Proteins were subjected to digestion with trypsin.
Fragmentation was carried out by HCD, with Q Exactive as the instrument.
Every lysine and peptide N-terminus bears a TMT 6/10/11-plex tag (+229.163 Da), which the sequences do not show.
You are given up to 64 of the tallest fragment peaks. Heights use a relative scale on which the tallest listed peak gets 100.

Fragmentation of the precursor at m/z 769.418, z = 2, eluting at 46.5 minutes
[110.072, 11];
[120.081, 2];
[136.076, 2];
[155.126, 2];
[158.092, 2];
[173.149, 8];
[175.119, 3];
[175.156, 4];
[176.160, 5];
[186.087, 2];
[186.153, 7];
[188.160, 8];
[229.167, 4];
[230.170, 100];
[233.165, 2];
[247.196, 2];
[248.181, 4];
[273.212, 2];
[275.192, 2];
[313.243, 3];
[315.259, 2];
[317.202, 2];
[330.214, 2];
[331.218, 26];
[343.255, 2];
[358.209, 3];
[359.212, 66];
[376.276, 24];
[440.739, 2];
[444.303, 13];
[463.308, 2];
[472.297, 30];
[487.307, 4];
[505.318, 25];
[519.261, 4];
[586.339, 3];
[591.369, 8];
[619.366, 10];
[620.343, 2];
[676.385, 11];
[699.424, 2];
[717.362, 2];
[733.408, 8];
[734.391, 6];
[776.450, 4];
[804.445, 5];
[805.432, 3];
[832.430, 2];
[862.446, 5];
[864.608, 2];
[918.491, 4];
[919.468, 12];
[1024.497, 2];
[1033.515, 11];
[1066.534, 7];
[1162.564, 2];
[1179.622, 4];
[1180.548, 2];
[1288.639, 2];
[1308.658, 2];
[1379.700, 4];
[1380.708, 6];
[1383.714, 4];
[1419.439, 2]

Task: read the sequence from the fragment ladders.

At charge 2+, a precursor m/z of 769.418 gives a neutral mass of 1536.821 Da.

y ions in order from the C-terminus, measured from water plus a proton (19.018):
y1 376.276: +357.258 = K(+229.16)
y2 505.318: +129.042 = E
y3 620.343: +115.025 = D
y4 734.391: +114.048 = N
y5 805.432: +71.041 = A
y6 862.446: +57.014 = G
y7 919.468: +57.022 = G
y8 1066.534: +147.066 = F
y9 1179.622: +113.088 = L/I
Last y ion to MH+: 358.21 = E with the terminal +229.16

From a start of one proton (1.007), the b ions read from the N-terminal end:
b1 359.212: +358.205 = E with the terminal +229.16
b2 472.297: +113.085 = L/I
b3 619.366: +147.069 = F
b4 676.385: +57.019 = G
b5 733.408: +57.023 = G
b6 804.445: +71.037 = A
b7 918.491: +114.046 = N
b8 1033.515: +115.024 = D
b9 1162.564: +129.049 = E
Mass difference, last b ion to MH+ minus H2O: 357.25 = K(+229.16)

Answer: the peptide is ELFGGANDEK, with calculated mass 1536.819 Da. These steps cannot tell L from I.

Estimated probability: 0.99
Peak assignments:
120.081	Imm-F
158.092	internal-AN-28
186.087	internal-AN
230.170	tag ion
331.218	a1
359.212	b1
376.276	y1
444.303	a2
472.297	b2
487.307	y2-18
505.318	y2
591.369	a3
619.366	b3
620.343	y3
676.385	b4
717.362	y4-17
733.408	b5
734.391	y4
776.450	a6
804.445	b6
805.432	y5
862.446	y6
918.491	b7
919.468	y7
1033.515	b8
1066.534	y8
1162.564	b9
1179.622	y9